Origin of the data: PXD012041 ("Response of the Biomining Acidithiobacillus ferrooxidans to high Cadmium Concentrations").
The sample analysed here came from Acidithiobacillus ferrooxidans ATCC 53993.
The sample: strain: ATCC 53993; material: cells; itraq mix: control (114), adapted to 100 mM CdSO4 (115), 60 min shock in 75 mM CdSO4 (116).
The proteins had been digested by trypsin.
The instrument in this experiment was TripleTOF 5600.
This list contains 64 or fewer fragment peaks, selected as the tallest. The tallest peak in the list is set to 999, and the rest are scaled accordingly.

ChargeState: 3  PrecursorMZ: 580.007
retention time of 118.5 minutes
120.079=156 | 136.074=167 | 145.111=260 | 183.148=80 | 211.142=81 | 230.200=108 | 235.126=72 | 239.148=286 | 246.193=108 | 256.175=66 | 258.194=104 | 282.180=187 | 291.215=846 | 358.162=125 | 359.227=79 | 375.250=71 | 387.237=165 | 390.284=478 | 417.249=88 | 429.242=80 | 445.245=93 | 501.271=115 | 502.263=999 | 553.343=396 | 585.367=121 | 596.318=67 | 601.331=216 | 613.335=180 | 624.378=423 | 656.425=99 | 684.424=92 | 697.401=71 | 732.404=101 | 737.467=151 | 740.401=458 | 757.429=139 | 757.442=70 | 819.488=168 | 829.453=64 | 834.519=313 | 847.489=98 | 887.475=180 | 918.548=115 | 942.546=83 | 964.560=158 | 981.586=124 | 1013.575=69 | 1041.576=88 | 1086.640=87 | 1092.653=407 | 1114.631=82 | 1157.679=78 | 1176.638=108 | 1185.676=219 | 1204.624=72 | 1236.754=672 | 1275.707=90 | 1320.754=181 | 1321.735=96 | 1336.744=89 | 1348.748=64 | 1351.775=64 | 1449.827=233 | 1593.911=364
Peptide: [+144.1021]-LEDVRFPLAYVK[+144.1021] (50%) or [+144.1021]-LEDVRFPIAYVK[+144.1021] (50%)
The I/L forms fit the peaks equally well.
Observed mass: 1736.999 Da
Fragment matches, assuming the first:
502.263 → b3
291.215 → y1
1236.754 → y9
390.284 → y2
740.401 → b5-17
624.378 → y4
553.343 → y3
834.519 → y6
145.111 → tag ion
1185.676 → b9
601.331 → b4
282.180 → int. PLA
887.475 → b6-17
136.074 → Imm-Y
387.237 → b2
964.560 → y7-17
120.079 → Imm-F
737.467 → y5
757.429 → b5
981.586 → y7
501.271 → b7^2
230.200 → a1
258.194 → b1
732.404 → y11-17^2
445.245 → int. PLAY
1086.640 → a8
1114.631 → b8
211.142 → int. PL
183.148 → int. PL-28
1157.679 → a9
256.175 → int. VR
1348.748 → b10
1351.775 → y10